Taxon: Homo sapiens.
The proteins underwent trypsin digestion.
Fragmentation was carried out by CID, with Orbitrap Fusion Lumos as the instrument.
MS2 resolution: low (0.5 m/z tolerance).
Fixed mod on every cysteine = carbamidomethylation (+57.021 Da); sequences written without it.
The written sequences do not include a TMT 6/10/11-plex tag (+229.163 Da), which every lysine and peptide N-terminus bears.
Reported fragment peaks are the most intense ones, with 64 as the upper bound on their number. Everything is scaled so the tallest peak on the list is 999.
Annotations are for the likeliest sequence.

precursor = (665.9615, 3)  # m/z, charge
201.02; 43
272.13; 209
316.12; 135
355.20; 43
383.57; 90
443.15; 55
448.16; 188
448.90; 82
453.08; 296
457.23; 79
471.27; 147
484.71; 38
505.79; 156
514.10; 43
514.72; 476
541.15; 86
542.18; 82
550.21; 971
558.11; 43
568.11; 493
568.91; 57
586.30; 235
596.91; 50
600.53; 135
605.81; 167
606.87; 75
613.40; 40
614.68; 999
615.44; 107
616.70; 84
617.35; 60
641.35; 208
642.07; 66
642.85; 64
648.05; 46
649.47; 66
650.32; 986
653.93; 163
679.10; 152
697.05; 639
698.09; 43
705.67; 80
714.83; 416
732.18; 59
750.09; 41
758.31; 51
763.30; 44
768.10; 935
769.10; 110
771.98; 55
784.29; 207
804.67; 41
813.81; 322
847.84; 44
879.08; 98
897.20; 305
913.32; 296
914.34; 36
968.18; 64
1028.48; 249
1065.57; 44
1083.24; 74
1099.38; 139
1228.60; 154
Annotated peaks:
* 614.68 = b(9)^2
* 650.32 = b(10)^2
* 550.21 = b(8)^2
* 768.10 = y(6)
* 697.05 = y(5)
* 568.11 = y(4)
* 514.72 = b(7)^2
* 714.83 = b(11)^2
* 813.81 = b(13)-H3PO4^2
* 897.20 = y(7)
* 453.08 = y(3)
* 913.32 = b(6)
* 1028.48 = b(7)
* 586.30 = b(3)
* 272.13 = y(2)
* 641.35 = b(10)-H2O^2
* 784.29 = b(5)
* 605.81 = b(9)-H2O^2
* 505.79 = b(7)-H2O^2
* 1228.60 = b(9)
* 679.10 = y(5)-H2O
* 471.27 = b(2)
* 1099.38 = b(8)
* 769.10 = y(6) isotope
* 541.15 = b(8)-H2O^2
* 448.90 = y(7)^2
* 1083.24 = y(9)
* 968.18 = y(8)
* 568.91 = y(4) isotope
* 443.15 = a(2)
* 355.20 = y(3)-H3PO4
* 698.09 = y(5) isotope
* 750.09 = y(6)-H2O
* 484.71 = y(8)^2
* 914.34 = b(6) isotope
Matches:
1. IQDPTEDAEAEDT[Phospho]PR (prob. 0.99)
Modified residues: phosphorylation on T13
Monoisotopic mass: 1994.8673 Da
Precursor error: -2.3 ppm
Intensity explained: 82%
Organism: Homo sapiens